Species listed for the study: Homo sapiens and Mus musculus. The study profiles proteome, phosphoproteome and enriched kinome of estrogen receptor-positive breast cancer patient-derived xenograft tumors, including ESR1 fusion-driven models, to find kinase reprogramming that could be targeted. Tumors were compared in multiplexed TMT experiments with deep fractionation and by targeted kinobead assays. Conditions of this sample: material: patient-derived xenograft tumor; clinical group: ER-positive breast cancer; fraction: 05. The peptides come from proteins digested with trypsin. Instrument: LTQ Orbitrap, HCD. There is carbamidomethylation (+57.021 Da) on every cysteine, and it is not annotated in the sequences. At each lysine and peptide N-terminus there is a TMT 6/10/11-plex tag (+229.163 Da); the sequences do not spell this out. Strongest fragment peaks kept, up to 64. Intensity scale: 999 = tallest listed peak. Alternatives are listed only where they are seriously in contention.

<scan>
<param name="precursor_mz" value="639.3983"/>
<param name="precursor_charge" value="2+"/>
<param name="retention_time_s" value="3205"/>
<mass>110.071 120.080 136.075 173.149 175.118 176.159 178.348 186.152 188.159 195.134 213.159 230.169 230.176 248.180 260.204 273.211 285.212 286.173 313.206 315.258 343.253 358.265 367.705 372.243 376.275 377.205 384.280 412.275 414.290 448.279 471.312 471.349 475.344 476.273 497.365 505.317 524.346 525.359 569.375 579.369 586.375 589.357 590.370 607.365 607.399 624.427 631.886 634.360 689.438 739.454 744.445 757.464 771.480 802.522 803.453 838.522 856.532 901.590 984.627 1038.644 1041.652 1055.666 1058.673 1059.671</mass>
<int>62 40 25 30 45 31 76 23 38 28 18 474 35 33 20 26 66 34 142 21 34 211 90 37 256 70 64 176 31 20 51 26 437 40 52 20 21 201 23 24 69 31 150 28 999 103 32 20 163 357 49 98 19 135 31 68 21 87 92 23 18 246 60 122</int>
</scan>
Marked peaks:
  376.275 y1 +K
  475.344 y2 +V
  590.370 y3 +D
  689.438 y4 +V
  802.522 y5 +I
  901.590 y6 +V
  377.205 b1 +M[+15.9949]
  476.273 b2 +V
  589.357 b3 +I
  803.453 b5 +VD
  358.265 y1-H2O
  412.275 b2-CH4SO
  525.359 b3-CH4SO
  624.427 b4-CH4SO
  739.454 b5-CH4SO
  838.522 b6-CH4SO
  448.279 a2
  607.399 precursor-CH4SO++
  230.169 cleaved tag
Plausible peptides:
* M[+15.9949]VIVDVK (secure, 99%)
Mods: oxidation on M1 | Elemental formula: C52[13C]8H106N10[15N]2O15S | Monoisotopic mass: 1276.7830 Da | Bond coverage: 6 of 6 | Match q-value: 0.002